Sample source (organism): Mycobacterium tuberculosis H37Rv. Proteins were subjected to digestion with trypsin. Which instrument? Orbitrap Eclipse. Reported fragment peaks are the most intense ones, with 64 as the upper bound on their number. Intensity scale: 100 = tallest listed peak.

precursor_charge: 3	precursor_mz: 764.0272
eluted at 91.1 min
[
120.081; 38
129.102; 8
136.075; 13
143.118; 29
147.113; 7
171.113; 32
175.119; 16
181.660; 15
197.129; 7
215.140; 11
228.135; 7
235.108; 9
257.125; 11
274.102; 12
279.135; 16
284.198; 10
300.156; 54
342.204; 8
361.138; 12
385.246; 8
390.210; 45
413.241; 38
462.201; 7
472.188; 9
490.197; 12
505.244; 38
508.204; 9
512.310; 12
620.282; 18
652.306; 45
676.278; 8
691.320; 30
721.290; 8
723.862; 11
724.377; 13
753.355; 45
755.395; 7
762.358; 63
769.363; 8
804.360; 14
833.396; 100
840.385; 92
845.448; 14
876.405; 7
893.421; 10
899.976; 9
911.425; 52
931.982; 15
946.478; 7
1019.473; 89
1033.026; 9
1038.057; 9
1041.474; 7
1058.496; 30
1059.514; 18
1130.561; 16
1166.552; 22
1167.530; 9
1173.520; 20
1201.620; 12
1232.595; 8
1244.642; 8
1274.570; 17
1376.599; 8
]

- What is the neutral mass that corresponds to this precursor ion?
  2289.060 Da, which is the difference m/z − 1.00728 multiplied by 3.

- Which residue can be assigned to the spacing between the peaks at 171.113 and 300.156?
  Delta = 129.043; match: glutamate (E) (residue mass 129.043).

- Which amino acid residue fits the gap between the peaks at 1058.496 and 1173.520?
  The gap comes to 115.024. The residue that fits is aspartate (D), residue mass 115.027.

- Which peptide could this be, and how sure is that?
  AVEIVGQAM[Oxidation]TTDFASTFDGSAR, probability 0.99

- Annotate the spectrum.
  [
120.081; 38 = imm(F)
129.102; 8 = none
136.075; 13 = none
143.118; 29 = a2
147.113; 7 = none
171.113; 32 = b2
175.119; 16 = y1
181.660; 15 = none
197.129; 7 = none
215.140; 11 = none
228.135; 7 = none
235.108; 9 = none
257.125; 11 = internal GQA
274.102; 12 = none
279.135; 16 = none
284.198; 10 = none
300.156; 54 = b3
342.204; 8 = internal VEI
361.138; 12 = none
385.246; 8 = a4
390.210; 45 = y4
413.241; 38 = b4
462.201; 7 = none
472.188; 9 = none
490.197; 12 = none
505.244; 38 = y5
508.204; 9 = none
512.310; 12 = b5
620.282; 18 = none
652.306; 45 = y6
676.278; 8 = none
691.320; 30 = none
721.290; 8 = none
723.862; 11 = none
724.377; 13 = none
753.355; 45 = y7
755.395; 7 = none
762.358; 63 = none
769.363; 8 = none
804.360; 14 = none
833.396; 100 = none
840.385; 92 = y8
845.448; 14 = none
876.405; 7 = none
893.421; 10 = y9-H2O
899.976; 9 = none
911.425; 52 = y9
931.982; 15 = none
946.478; 7 = none
1019.473; 89 = none
1033.026; 9 = none
1038.057; 9 = none
1041.474; 7 = y10-NH3
1058.496; 30 = y10
1059.514; 18 = none
1130.561; 16 = none
1166.552; 22 = none
1167.530; 9 = none
1173.520; 20 = y11
1201.620; 12 = none
1232.595; 8 = b12
1244.642; 8 = none
1274.570; 17 = y12
1376.599; 8 = none
]
Likely co-fragmented peptide: TGDSFWAAADQMAR, charge 2, m/z 763.84; its peaks: b3 274.102, b4 361.138, b5 508.204, y5 620.282, y6 691.320, y7 762.358, y8 833.396, y9 1019.473, y10 1166.552